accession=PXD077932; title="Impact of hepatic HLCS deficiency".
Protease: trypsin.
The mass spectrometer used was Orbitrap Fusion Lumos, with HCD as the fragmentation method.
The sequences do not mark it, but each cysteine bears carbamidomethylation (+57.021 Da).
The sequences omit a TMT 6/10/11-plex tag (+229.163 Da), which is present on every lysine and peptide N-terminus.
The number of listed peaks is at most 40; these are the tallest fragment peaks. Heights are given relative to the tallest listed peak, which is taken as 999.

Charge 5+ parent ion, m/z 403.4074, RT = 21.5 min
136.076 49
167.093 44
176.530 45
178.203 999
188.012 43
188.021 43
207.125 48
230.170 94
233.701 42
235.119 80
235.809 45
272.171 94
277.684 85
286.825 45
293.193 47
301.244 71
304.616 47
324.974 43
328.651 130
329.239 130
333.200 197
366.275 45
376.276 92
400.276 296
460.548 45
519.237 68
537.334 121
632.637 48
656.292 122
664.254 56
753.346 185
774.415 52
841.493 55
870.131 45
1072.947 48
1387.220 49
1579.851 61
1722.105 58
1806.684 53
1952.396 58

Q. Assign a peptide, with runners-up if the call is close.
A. VAHQPPYTHPHCSPR
Match probability: 0.99

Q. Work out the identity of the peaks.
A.
- 400.28: b(2)
- 333.20: b(4)²⁺
- 753.35: y(6)
- 328.65: y(5)²⁺
- 329.24: b(1)
- 656.29: y(5)
- 537.33: b(3)
- 272.17: y(2)
- 230.17: tag ion
- 301.24: a(1)
- 519.24: y(4)
- 841.49: b(6)-H2O
- 136.08: imm(Y)

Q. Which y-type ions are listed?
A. y2, y4, y5 and y6.

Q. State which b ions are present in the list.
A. b1, b2, b3 and b4.

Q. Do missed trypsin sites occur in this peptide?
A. None were missed.